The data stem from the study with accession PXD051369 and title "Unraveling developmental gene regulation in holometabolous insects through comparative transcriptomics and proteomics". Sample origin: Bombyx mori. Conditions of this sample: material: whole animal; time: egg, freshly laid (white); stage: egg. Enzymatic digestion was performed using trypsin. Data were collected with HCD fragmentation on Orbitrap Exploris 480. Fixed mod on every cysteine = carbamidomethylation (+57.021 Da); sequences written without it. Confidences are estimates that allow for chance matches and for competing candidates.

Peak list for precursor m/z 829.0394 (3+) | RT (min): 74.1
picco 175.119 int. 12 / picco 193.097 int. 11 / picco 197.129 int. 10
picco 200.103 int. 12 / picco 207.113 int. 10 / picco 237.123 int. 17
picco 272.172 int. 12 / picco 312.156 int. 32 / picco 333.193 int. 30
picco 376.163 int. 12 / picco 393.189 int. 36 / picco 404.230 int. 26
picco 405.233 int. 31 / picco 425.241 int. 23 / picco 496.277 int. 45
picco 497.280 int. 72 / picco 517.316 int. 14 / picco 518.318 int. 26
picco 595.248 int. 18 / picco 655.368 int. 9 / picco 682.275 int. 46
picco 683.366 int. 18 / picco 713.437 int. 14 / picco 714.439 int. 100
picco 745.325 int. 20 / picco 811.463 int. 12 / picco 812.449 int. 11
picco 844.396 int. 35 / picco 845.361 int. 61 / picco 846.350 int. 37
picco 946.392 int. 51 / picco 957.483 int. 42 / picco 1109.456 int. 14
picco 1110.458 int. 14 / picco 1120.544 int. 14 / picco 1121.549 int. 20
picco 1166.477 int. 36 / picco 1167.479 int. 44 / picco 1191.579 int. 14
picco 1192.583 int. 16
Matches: {"YGQSTHAVIYAQGYTYSSDW(diox)R": "90%"}
Precursor error: -0.7 ppm
Bond coverage: 12 of 20
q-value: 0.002
Ions assigned:
175.12,y1 +R
393.19,y2 +W(diox)
595.25,y4 +SD
682.28,y5 +S
946.39,y7 +TY
1109.46,y8 +Y
1166.48,y9 +G
745.33,b7
844.40,b8 +V
957.48,b9 +I
1120.54,b10 +Y
1191.58,b11 +A
376.16,y2-NH3
193.10,a2
1110.46,y8 isotope
1167.48,y9 isotope
1192.58,b11 isotope